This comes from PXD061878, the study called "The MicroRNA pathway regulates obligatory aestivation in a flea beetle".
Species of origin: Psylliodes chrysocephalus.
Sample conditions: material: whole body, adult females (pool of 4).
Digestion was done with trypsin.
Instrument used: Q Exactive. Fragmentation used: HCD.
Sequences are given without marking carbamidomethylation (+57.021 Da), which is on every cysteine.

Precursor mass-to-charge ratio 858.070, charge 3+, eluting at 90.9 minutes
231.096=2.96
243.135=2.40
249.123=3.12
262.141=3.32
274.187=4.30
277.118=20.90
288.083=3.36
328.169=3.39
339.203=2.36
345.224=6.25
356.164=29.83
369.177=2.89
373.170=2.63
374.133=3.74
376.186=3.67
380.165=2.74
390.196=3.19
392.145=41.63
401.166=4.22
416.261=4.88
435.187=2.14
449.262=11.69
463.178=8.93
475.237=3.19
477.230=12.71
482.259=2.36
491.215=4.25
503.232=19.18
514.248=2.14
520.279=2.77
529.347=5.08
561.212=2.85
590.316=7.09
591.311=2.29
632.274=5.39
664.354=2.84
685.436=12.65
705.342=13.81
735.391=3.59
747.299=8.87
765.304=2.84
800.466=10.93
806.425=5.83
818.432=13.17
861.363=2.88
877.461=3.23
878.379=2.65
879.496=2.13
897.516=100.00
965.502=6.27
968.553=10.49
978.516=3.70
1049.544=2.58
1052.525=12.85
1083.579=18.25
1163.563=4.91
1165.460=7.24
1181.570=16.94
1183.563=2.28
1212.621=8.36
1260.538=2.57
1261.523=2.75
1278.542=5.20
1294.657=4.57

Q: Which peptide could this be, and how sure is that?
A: TENSEGFIDGDLIESFLDLSQDK - very strong

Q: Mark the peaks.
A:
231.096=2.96 [b2]
243.135=2.40 [?]
249.123=3.12 [?]
262.141=3.32 [y2]
274.187=4.30 [?]
277.118=20.90 [?]
288.083=3.36 [DGD internal]
328.169=3.39 [?]
339.203=2.36 [?]
345.224=6.25 [?]
356.164=29.83 [?]
369.177=2.89 [?]
373.170=2.63 [y3-NH3]
374.133=3.74 [?]
376.186=3.67 [FID internal]
380.165=2.74 [?]
390.196=3.19 [y3]
392.145=41.63 [?]
401.166=4.22 [IDGD internal]
416.261=4.88 [?]
435.187=2.14 [?]
449.262=11.69 [?]
463.178=8.93 [?]
475.237=3.19 [?]
477.230=12.71 [y4]
482.259=2.36 [?]
491.215=4.25 [?]
503.232=19.18 [?]
514.248=2.14 [?]
520.279=2.77 [?]
529.347=5.08 [?]
561.212=2.85 [b5]
590.316=7.09 [y5]
591.311=2.29 [?]
632.274=5.39 [?]
664.354=2.84 [?]
685.436=12.65 [?]
705.342=13.81 [y6]
735.391=3.59 [?]
747.299=8.87 [b7-H2O]
765.304=2.84 [b7]
800.466=10.93 [?]
806.425=5.83 [?]
818.432=13.17 [y7]
861.363=2.88 [b8-NH3]
877.461=3.23 [?]
878.379=2.65 [b8]
879.496=2.13 [?]
897.516=100.00 [?]
965.502=6.27 [y8]
968.553=10.49 [?]
978.516=3.70 [?]
1049.544=2.58 [?]
1052.525=12.85 [y9]
1083.579=18.25 [?]
1163.563=4.91 [y10-H2O]
1165.460=7.24 [b11]
1181.570=16.94 [y10]
1183.563=2.28 [?]
1212.621=8.36 [?]
1260.538=2.57 [b12-H2O]
1261.523=2.75 [b12-NH3]
1278.542=5.20 [b12]
1294.657=4.57 [y11]

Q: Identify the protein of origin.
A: DNA damage-binding protein 1 (PSYICH_LOCUS14499, A0A9P0GG15), residues 1087 to 1109.

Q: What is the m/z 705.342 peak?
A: m/z 705.342 = y6; the last 6 residues (DLSQDK), charge 1+.

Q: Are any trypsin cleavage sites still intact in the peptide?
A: Zero.

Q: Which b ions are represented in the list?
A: b2, b5, b7, b8, b11 and b12.